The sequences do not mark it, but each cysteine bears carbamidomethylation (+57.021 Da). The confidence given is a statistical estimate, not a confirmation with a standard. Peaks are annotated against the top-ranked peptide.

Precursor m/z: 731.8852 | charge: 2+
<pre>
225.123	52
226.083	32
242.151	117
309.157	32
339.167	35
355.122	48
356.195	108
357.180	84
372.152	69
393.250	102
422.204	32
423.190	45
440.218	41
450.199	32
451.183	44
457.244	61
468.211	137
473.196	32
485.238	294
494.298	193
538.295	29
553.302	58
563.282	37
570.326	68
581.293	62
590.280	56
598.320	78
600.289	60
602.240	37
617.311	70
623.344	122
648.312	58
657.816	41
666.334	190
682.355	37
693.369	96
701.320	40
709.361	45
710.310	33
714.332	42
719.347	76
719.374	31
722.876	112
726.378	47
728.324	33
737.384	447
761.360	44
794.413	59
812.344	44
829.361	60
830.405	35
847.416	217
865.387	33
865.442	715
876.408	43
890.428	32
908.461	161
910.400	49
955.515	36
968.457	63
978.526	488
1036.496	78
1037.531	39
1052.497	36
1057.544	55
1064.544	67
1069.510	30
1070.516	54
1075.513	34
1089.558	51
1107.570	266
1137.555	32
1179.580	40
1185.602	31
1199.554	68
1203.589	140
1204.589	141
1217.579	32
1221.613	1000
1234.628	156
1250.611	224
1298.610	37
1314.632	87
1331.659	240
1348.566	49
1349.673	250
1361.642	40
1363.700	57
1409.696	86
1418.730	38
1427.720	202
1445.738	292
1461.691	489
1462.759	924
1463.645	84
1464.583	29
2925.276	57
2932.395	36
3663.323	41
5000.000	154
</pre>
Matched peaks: 225.123 = b2-17, 242.151 = b2, 339.167 = b3-17, 356.195 = b3, 357.180 = NEI internal, 372.152 = QNE internal, 393.250 = y3, 457.244 = a4, 468.211 = b4-17, 473.196 = QNET internal, 485.238 = b4, 494.298 = y4, 570.326 = a5, 581.293 = b5-17, 598.320 = b5, 623.344 = y5, 666.334 = y11-18^2+, 719.374 = y6-18, 722.876 = parent-18^2+, 726.378 = b6, 737.384 = y6, 865.442 = y7, 978.526 = y8, 1052.497 = b9-18, 1070.516 = b9, 1089.558 = y9-18, 1107.570 = y9, 1204.589 = y10-17, 1217.579 = b10, 1221.613 = y10, 1331.659 = y11-18, 1349.673 = y11, 1462.759 = parent
Top candidate: LQNEIQNETFVK
Reliability: 99%
Elemental formula: C64H103N17O22; Calculated mass: 1461.7464 Da; Mass error: +6.5 ppm; Explained intensity: 58%; Observed mass: 1461.756 Da; Order not fixed by the main ion series: V11-K12

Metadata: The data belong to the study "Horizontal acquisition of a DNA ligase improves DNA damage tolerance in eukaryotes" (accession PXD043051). The analysed material came from Adineta vaga. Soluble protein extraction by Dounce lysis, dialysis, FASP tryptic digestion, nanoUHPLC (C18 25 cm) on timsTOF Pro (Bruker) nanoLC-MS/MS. Sample conditions: material: whole animal soluble protein extract. The proteins were cleaved with trypsin. The spectra were recorded on timsTOF Pro.